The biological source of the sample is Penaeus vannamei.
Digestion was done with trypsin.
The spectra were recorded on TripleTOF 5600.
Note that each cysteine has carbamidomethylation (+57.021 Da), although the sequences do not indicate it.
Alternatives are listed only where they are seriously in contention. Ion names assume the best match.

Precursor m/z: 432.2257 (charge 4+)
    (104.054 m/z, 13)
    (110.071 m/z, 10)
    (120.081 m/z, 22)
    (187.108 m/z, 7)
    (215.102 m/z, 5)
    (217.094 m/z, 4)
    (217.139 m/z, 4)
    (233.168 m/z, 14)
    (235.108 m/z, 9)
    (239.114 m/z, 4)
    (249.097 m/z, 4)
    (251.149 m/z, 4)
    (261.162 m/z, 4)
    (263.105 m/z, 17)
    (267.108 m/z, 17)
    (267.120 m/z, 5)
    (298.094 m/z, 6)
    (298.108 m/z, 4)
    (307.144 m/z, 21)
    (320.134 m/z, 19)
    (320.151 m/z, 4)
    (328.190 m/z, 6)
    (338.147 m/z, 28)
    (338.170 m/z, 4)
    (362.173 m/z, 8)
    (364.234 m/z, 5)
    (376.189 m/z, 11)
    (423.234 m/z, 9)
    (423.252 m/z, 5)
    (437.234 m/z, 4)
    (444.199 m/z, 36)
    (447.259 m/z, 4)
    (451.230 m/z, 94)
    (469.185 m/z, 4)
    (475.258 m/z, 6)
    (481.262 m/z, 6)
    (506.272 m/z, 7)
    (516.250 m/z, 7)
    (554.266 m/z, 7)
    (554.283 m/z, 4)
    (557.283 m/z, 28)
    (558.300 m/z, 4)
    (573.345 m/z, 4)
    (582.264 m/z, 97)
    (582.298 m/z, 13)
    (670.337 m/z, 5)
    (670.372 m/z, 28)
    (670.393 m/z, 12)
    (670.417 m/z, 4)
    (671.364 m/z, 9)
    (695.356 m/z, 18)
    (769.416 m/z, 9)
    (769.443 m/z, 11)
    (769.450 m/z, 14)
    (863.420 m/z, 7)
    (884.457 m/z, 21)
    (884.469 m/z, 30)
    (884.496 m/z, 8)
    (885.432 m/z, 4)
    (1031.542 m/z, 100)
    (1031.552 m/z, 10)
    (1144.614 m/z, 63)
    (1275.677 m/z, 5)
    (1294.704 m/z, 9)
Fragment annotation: 307.14 = y2 +CK | 444.20 = y3 +H | 557.28 = y4 +L | 670.37 = y5 +L | 769.44 = y6 +V | 884.47 = y7 +D | 1031.54 = y8 +F | 1144.61 = y9 +L | 1275.68 = y10 +M | 267.11 = b2 +HE | 338.15 = b3 +A | 451.23 = b4 +L | 582.26 = b5 +M | 695.36 = b6 +L | 249.10 = b2-H2O | 320.13 = b3-H2O | 239.11 = a2 | 423.23 = a4 | 187.11 = int DV-CO | 215.10 = int DV | 235.11 = int FD-CO | 251.15 = int LH | 261.16 = int LF | 263.11 = int FD | 362.17 = int FDV | 364.23 = int LLH | 376.19 = int LFD | 475.26 = int LFDV | 104.05 = immonium M | 110.07 = immonium H | 120.08 = immonium F
Putative IDs:
1. HEALMLFDVLLHCK	0.50
2. HEALMLFDVLIHCK	0.50
Leucine and isoleucine cannot be told apart here.